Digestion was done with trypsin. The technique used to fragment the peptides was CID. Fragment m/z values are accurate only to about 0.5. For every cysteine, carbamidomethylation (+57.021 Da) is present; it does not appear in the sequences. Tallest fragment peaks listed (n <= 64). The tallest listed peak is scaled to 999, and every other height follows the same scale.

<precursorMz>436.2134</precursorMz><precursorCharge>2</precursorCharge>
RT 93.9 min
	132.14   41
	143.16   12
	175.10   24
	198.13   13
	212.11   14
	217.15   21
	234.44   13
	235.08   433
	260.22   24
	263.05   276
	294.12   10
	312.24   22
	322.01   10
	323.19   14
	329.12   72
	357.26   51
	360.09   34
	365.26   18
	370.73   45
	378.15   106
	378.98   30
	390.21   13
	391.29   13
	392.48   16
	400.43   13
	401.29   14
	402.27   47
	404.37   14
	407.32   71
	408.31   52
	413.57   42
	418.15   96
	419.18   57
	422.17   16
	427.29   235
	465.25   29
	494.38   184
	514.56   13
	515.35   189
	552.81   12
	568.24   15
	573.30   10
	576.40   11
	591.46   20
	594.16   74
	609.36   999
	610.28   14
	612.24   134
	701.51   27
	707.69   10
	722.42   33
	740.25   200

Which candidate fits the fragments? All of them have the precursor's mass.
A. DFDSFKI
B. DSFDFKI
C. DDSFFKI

Answer: A
Counting the matched b and y ions gives 11 for A, 8 for B and 8 for C.

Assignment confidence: 0.99
Fragment assignments:
- 132.14: y1
- 260.22: y2
- 407.32: y3
- 494.38: y4
- 609.36: y5
- 263.05: b2
- 378.15: b3
- 465.25: b4
- 612.24: b5
- 740.25: b6
- 591.46: y5-18
- 360.09: b3-18
- 594.16: b5-18
- 722.42: b6-18
- 235.08: a2
- 427.29: prec-18^2
- 378.98: b3 iso1
- 610.28: y5 iso1